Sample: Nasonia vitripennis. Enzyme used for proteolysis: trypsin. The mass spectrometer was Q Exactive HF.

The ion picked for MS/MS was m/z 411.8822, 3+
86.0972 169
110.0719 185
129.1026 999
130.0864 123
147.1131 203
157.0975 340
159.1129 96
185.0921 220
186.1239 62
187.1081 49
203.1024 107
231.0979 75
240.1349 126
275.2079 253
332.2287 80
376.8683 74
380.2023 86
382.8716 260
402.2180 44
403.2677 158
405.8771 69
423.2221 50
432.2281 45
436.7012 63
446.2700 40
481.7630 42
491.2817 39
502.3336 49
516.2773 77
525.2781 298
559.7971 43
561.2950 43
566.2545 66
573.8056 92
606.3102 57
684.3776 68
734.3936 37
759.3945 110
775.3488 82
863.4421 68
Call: SPSVEKDTDKK - 0.99
Modifications: none
Error: -0.1 ppm
Intensity explained: 64%
Bond coverage: 8 of 10
Assignments: {"y1-H2O": 129.1026, "a2": 157.0975, "y9++": 525.2781, "y10+++": 382.8716, "y2": 275.2079, "b2": 185.0921, "y1": 147.1131, "y1-NH3": 130.0864, "y10++": 573.8056, "y9-H2O++": 516.2773, "precursor-H2O+++": 405.8771, "y7": 863.4421, "y5": 606.3102, "y7-H2O++": 423.2221, "y3-NH3++": 187.1081, "y7++": 432.2281, "y8++": 481.7630, "y4": 491.2817}